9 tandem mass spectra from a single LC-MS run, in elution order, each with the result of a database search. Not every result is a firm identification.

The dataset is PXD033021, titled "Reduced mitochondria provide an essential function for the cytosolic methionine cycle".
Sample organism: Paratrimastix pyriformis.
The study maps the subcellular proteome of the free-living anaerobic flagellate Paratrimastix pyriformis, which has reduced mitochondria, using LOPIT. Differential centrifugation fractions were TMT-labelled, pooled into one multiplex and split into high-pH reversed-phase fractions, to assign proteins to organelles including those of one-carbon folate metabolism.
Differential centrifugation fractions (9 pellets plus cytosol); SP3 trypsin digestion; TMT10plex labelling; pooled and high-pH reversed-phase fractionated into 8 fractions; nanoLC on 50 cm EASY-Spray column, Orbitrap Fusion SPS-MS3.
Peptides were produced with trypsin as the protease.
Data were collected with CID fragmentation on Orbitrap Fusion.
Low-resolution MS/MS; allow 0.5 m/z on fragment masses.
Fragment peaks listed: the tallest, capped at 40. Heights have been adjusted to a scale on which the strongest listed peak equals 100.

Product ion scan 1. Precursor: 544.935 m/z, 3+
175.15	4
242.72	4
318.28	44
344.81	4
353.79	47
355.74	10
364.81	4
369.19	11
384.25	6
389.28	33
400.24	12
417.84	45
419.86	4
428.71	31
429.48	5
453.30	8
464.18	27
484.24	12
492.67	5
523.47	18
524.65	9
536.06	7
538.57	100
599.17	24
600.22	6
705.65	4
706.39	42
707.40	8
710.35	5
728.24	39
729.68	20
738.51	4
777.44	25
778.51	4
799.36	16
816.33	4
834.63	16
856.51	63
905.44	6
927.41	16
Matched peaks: 175.15 is y1+ | 369.19 is y3+ | 484.24 is y4+ | 242.72 is y4++ | 599.17 is y5+ | 728.24 is y6+ | 364.81 is y6++ | 799.36 is y7+ | 400.24 is y7++ | 856.51 is y8+ | 428.71 is y8++ | 927.41 is y9+ | 464.18 is y9++ | 384.25 is b2+ | 318.28 is b5++ | 706.39 is b6+ | 353.79 is b6++ | 777.44 is b7+ | 389.28 is b7++ | 417.84 is b8++ | 905.44 is b9+ | 729.68 is b14++ | 710.35 is y6-H2O+ | 419.86 is y8-H2O++ | 600.22 is y5+ iso1 | 707.40 is b6+ iso1 | 778.51 is b7+ iso1
Ranking:
  [+229.1629]-PGPGPAAGAEDDGHR (99%)
Elemental formula: C65[13C]4H106N21[15N]O24
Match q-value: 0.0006
Organism: Paratrimastix pyriformis
Order not shown by the fragments: P1-G2, P3-P5, G13-H14

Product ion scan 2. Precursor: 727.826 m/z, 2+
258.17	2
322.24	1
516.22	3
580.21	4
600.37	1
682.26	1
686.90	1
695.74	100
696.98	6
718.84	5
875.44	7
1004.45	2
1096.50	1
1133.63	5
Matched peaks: 322.24 is y2+ | 580.21 is y4+ | 1096.50 is y9+ | 600.37 is b4+ | 875.44 is b6+ | 1004.45 is b7+ | 1133.63 is b8+ | 718.84 is prec-H2O++
Ranking:
  [+229.1629]-EGALC[+57.0215]DEQ[+0.9840]M[+15.9949]R (99%)
Elemental formula: C54[13C]4H96N15[15N]O23S2
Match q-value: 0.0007
Order not shown by the fragments: G2-L4, C5-D6, M9-R10

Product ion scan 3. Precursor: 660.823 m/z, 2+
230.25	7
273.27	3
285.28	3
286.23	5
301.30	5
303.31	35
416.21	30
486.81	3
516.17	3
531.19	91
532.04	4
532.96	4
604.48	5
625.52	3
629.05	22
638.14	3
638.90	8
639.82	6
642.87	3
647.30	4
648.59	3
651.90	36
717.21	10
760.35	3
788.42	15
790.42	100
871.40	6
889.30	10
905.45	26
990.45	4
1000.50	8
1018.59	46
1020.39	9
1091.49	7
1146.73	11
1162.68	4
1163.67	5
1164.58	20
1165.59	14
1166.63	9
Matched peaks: 303.31 is y2+ | 604.48 is y5+ | 790.42 is y6+ | 905.45 is y7+ | 1020.39 is y8+ | 301.30 is b1+ | 416.21 is b2+ | 531.19 is b3+ | 717.21 is b4+ | 788.42 is b5+ | 889.30 is b6+ | 1018.59 is b7+ | 1146.73 is b8+ | 285.28 is y2-H2O+ | 286.23 is y2-NH3+ | 516.17 is y4-NH3+ | 871.40 is b6-H2O+ | 1000.50 is b7-H2O+ | 273.27 is a1+ | 760.35 is a5+ | 990.45 is a7+ | 651.90 is prec-H2O++ | 532.04 is b3+ iso1
Ranking:
  [+229.1629]-ADDWATEQR (99%)
Elemental formula: C53[13C]4H86N15[15N]O20
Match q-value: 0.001
Organism: Paratrimastix pyriformis
Order not shown by the fragments: none

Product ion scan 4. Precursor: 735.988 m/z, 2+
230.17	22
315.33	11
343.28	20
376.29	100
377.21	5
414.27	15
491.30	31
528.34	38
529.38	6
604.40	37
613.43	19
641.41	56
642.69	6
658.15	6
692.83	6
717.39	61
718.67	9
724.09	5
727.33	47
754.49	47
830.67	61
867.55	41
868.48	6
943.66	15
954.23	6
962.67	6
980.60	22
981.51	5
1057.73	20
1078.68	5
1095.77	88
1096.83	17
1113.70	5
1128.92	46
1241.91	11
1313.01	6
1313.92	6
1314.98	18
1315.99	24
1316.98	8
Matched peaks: 376.29 is y1+ | 491.30 is y2+ | 604.40 is y3+ | 717.39 is y4+ | 830.67 is y5+ | 943.66 is y6+ | 1057.73 is y7+ | 1128.92 is y8+ | 343.28 is b1+ | 414.27 is b2+ | 528.34 is b3+ | 641.41 is b4+ | 754.49 is b5+ | 867.55 is b6+ | 980.60 is b7+ | 1095.77 is b8+ | 962.67 is b7-H2O+ | 1078.68 is b8-NH3+ | 315.33 is a1+ | 613.43 is a4+ | 727.33 is prec-H2O++ | 377.21 is y1+ iso1 | 868.48 is b6+ iso1 | 981.51 is b7+ iso1 | 1096.83 is b8+ iso1
Ranking:
  [+229.1629]-IANIILIN[+0.9840]K[+229.1629] (99%)
Elemental formula: C63[13C]8H125N13[15N]2O17
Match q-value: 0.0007
Organism: Paratrimastix pyriformis
Order not shown by the fragments: none

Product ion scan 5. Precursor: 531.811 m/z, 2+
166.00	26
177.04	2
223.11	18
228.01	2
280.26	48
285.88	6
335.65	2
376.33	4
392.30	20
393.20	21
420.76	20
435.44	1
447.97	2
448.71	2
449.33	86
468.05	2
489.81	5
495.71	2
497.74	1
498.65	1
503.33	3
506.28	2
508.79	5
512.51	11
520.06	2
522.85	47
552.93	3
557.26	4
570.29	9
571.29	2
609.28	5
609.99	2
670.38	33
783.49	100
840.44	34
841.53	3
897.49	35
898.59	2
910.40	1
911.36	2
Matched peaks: 166.00 is y1+ | 223.11 is y2+ | 280.26 is y3+ | 393.20 is y4+ | 557.26 is b3+ | 670.38 is b4+ | 783.49 is b5+ | 840.44 is b6+ | 897.49 is b7+ | 522.85 is prec-H2O++ | 841.53 is b6+ iso1 | 898.59 is b7+ iso1
Ranking:
  [+229.1629]-VNNLLGGF (99%)
Elemental formula: C46[13C]4H80N11[15N]O13
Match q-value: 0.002
Organism: Paratrimastix pyriformis
Order not shown by the fragments: V1-N3

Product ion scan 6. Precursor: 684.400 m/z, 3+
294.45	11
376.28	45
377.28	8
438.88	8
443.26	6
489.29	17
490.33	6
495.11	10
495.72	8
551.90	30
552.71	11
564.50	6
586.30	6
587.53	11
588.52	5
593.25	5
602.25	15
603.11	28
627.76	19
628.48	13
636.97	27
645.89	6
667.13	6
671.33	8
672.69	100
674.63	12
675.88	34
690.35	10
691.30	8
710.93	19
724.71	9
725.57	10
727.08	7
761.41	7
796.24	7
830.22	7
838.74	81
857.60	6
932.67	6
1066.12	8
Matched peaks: 376.28 is y1+ | 489.29 is y2+ | 603.11 is y3+ | 690.35 is y4+ | 761.41 is y5+ | 438.88 is b6++ | 495.11 is b7++ | 551.90 is b8++ | 602.25 is b9++ | 645.89 is b10++ | 724.71 is b12++ | 838.74 is b14++ | 586.30 is y3-NH3+ | 593.25 is b9-H2O++ | 636.97 is b10-H2O++ | 672.69 is b11-H2O++ | 377.28 is y1+ iso1 | 490.33 is y2+ iso1
Ranking:
  [+229.1629]-SVALM[+15.9949]ELITSASNLK[+229.1629] (90%)
Elemental formula: C84[13C]8H161N19[15N]2O28S
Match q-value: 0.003
Organism: Paratrimastix pyriformis
Order not shown by the fragments: S1-E6

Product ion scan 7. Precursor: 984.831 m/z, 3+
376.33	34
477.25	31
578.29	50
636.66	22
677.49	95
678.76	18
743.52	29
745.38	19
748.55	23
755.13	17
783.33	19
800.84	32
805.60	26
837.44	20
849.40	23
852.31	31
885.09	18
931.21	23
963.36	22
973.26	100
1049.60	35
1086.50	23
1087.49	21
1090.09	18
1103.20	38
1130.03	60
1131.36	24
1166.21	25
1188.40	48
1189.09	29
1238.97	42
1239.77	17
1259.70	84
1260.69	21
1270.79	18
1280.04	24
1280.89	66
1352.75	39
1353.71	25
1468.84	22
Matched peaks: 376.33 is y1+ | 477.25 is y2+ | 578.29 is y3+ | 677.49 is y4+ | 748.55 is y5+ | 849.40 is y6+ | 743.52 is y12++ | 800.84 is y13++ | 1086.50 is y17++ | 852.31 is b7+ | 1166.21 is b9+ | 1352.75 is b10+ | 1103.20 is b18++ | 1188.40 is b20++ | 1238.97 is b21++ | 1468.84 is y12-NH3+ | 885.09 is y14-H2O++ | 963.36 is b8-NH3+ | 1353.71 is b10+ iso1
Ranking:
  FNDQFEAQWWDPVQLAQTAVTTK[+229.1629] (99%)
Elemental formula: C133[13C]4H199N32[15N]O40
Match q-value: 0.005
Organism: Paratrimastix pyriformis
Order not shown by the fragments: F1-E6, Q8-W9, P12-Q17

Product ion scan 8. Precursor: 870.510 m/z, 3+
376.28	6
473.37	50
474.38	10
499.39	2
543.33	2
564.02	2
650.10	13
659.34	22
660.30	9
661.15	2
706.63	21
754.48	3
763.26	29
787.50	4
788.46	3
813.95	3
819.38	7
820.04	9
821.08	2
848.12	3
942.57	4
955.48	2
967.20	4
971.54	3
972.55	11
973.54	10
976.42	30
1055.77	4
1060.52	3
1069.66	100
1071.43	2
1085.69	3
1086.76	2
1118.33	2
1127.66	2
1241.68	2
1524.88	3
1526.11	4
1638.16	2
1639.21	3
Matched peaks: 376.28 is y1+ | 473.37 is y2+ | 659.34 is y3+ | 787.50 is y4+ | 972.55 is y6+ | 1085.69 is y7+ | 543.33 is y7++ | 499.39 is b3+ | 942.57 is b8+ | 1055.77 is b9+ | 564.02 is b10++ | 1241.68 is b11+ | 650.10 is b12++ | 706.63 is b13++ | 1524.88 is b14+ | 763.26 is b14++ | 1638.16 is b15+ | 848.12 is b16++ | 976.42 is b18++ | 967.20 is b18-H2O++ | 474.38 is y2+ iso1 | 660.30 is y3+ iso1 | 1086.76 is y7+ iso1 | 1639.21 is b15+ iso1
Ranking:
  [+229.1629]-GVIN[+0.9840]SAGLLADGLLLGQQWPK[+229.1629] (85%)
Elemental formula: C114[13C]8H199N27[15N]2O33
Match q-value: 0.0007
Organism: Paratrimastix pyriformis
Order not shown by the fragments: G1-I3, N4-L8

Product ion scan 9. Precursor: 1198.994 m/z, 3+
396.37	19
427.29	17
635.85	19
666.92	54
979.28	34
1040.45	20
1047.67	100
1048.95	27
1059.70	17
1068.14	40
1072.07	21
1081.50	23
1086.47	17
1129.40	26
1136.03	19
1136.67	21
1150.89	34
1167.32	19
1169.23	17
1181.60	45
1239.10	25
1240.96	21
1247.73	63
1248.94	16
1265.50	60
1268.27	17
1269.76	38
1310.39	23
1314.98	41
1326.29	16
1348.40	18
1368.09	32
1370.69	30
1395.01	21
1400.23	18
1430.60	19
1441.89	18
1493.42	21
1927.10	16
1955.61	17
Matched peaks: 1047.67 is y9+ | 1040.45 is b9+ | 1269.76 is b12+ | 1370.69 is b13+ | 1927.10 is b19+ | 1081.50 is b21++ | 1239.10 is b24++ | 1181.60 is b11-NH3+ | 1072.07 is b21-H2O++ | 1265.50 is b25-H2O++
Ranking:
  [+229.1629]-VGQTLAAAVGTATTGPSTIAYDVTAPTLSTFLLR selected as M+1 (60%)